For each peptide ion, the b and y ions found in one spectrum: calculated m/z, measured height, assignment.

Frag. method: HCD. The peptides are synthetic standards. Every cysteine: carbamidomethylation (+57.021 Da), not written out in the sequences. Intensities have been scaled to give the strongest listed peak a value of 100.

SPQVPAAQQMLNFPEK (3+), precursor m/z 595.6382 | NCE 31
147.113[86] <y1>
185.092[22] <b2>
260.642[2] <y4++>
276.155[13] <y2>
313.151[27] <b3>
373.208[100] <y3>
374.205[33] <y6++>
412.219[62] <b4>
509.272[11] <b5>
520.277[41] <y4>
580.309[62] <b6>
634.320[33] <y5>
651.346[60] <b7>
747.404[59] <y6>
779.405[40] <b8>
878.444[34] <y7>
907.463[13] <b9>
1006.503[25] <y8>
1038.504[2] <b10>
1134.561[5] <y9>
1205.598[6] <y10>
1276.635[3] <y11>

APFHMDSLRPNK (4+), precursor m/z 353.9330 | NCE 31
147.113[32] <y1>
169.097[14] <b2>
238.813[5] <y6+++>
316.166[3] <b3>
320.836[11] <y8+++>
357.716[44] <y6++>
366.522[53] <y9+++>
415.230[10] <y7++>
415.545[79] <y10+++>
447.896[62] <y11+++>
450.208[1] <b8++>
453.224[1] <b4>
480.750[44] <y8++>
549.280[100] <y9++>
622.814[26] <y10++>
627.394[6] <y5>
714.426[7] <y6>
829.453[13] <y7>
960.493[32] <y8>

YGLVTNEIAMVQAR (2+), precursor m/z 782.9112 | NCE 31
175.119[52] <y1>
221.092[38] <b2>
246.156[74] <y2>
334.176[58] <b3>
374.215[19] <y3>
433.245[6] <b4>
473.283[15] <y4>
534.292[2] <b5>
604.324[26] <y5>
675.361[62] <y6>
777.378[3] <b7>
788.445[49] <y7>
890.462[1] <b8>
917.487[25] <y8>
1031.530[53] <y9>
1132.578[100] <y10>
1191.608[1] <b11>
1231.646[24] <y11>
1344.730[4] <y12>
1401.752[2] <y13>

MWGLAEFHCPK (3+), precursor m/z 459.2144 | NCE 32
147.113[34] <y1>
244.166[53] <y2>
271.131[22] <y4++>
318.127[28] <b2>
344.665[39] <y5++>
375.149[13] <b3>
404.196[98] <y3>
409.187[18] <y6++>
444.705[94] <y7++>
501.247[23] <y8++>
529.758[73] <y9++>
541.255[54] <y4>
622.798[30] <y10++>
688.312[64] <b6>
688.324[64] <y5>
817.366[60] <y6>
835.381[1] <b7>
888.403[100] <y7>
1001.487[11] <y8>
1058.509[29] <y9>

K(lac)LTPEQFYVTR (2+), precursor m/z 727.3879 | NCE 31
175.119[23] <y1>
276.167[6] <y2>
314.207[37] <b2>
375.235[7] <y3>
415.255[87] <b3>
520.264[12] <y8++>
538.298[12] <y4>
570.788[19] <y9++>
813.425[11] <y6>
942.468[8] <y7>
1039.521[100] <y8>
1079.541[2] <b8>
1140.568[54] <y9>
1253.652[5] <y10>

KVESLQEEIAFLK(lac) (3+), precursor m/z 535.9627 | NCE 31
110.071[7] <y1++>
228.171[10] <b2>
279.168[4] <b5++>
357.213[19] <b3>
407.719[4] <b7++>
444.245[67] <b4>
550.324[1] <y4>
557.329[100] <b5>
685.388[34] <b6>
739.393[1] <y12++>
792.450[61] <y6>
814.430[64] <b7>
921.493[60] <y7>
1049.551[4] <y8>
1127.594[1] <b10>

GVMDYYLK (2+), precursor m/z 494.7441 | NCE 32
147.113[33] <y1>
157.097[41] <b2>
260.197[28] <y2>
403.165[2] <b4>
416.699[5] <y6++>
423.260[19] <y3>
466.233[2] <y7++>
586.324[37] <y4>
701.350[51] <y5>
832.391[100] <y6>
842.375[5] <b7>

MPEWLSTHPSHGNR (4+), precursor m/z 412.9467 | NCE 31
145.085[6] <y2++>
175.119[65] <y1>
229.101[3] <b2>
242.125[9] <y4++>
268.800[1] <y7+++>
285.641[7] <y5++>
289.162[1] <y2>
331.493[4] <y9+++>
334.167[50] <y6++>
346.183[10] <y3>
358.143[5] <b3>
402.697[16] <y7++>
431.215[9] <y11+++>
453.220[14] <y8++>
483.242[13] <y4>
496.736[39] <y9++>
506.580[14] <y13+++>
553.279[30] <y10++>
570.274[12] <y5>
646.318[18] <y11++>
667.327[100] <y6>
710.839[13] <y12++>
804.386[9] <y7>
992.466[2] <y9>
1105.550[2] <y10>

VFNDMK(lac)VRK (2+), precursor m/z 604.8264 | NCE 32
147.113[24] <y1>
247.144[44] <b2>
303.214[16] <y2>
367.223[11] <y5++>
402.282[33] <y3>
424.737[7] <y6++>
481.758[52] <y7++>
555.292[37] <y8++>
602.398[18] <y4>
607.254[2] <b5>
733.439[43] <y5>
848.466[39] <y6>
906.439[1] <b7>
962.509[100] <y7>
1062.540[2] <b8>
1109.577[19] <y8>

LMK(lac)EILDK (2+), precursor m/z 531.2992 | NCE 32
147.113[29] <y1>
245.132[22] <b2>
262.140[41] <y2>
287.649[1] <b4++>
344.191[1] <b5++>
375.224[32] <y3>
400.733[1] <b6++>
409.237[14] <y6++>
445.248[18] <b3>
474.757[34] <y7++>
488.308[23] <y4>
574.291[18] <b4>
617.350[37] <y5>
687.375[7] <b5>
800.459[1] <b6>
817.467[100] <y6>
915.486[1] <b7>
948.507[51] <y7>

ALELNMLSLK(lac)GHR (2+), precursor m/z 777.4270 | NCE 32
175.119[58] <y1>
185.128[100] <b2>
312.178[23] <y2>
314.171[74] <b3>
369.199[43] <y3>
385.219[6] <y6++>
427.255[12] <b4>
441.761[4] <y7++>
507.282[2] <y8++>
541.298[15] <b5>
564.303[11] <y9++>
569.315[29] <y4>
593.331[1] <b10++>
620.845[9] <y10++>
621.842[1] <b11++>
672.339[10] <b6>
682.399[18] <y5>
685.366[8] <y11++>
690.371[3] <b12++>
741.909[8] <y12++>
769.432[74] <y6>
785.423[3] <b7>
882.516[63] <y7>
985.539[3] <b9>
1013.556[34] <y8>
1127.599[62] <y9>
1240.683[25] <y10>
1242.676[3] <b11>
1369.726[11] <y11>
1379.735[2] <b12>

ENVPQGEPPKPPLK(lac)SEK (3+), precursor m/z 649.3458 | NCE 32
147.113[16] <y1>
244.093[100] <b2>
276.155[5] <y2>
282.155[1] <y4++>
343.161[9] <b3>
363.187[14] <y3>
435.750[16] <y7++>
440.214[1] <b4>
499.798[3] <y8++>
568.273[3] <b5>
596.850[38] <y10++>
635.825[1] <b12++>
689.882[7] <y12++>
753.912[2] <y13++>
773.440[3] <y6>
802.438[51] <y14++>
851.972[3] <y15++>
870.493[23] <y7>
900.462[4] <b16++>
948.442[2] <b9>
998.588[3] <y8>
1095.641[2] <y9>
1192.694[27] <y10>
1321.736[1] <y11>
1378.758[4] <y12>

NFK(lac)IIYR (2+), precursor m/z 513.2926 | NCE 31
175.119[31] <y1>
262.119[10] <b2>
282.679[1] <y4++>
338.182[27] <y2>
382.737[6] <y5++>
451.266[44] <y3>
456.271[12] <y6++>
462.235[35] <b3>
564.350[100] <y4>
764.466[100] <y5>
851.466[1] <b6>
911.535[6] <y6>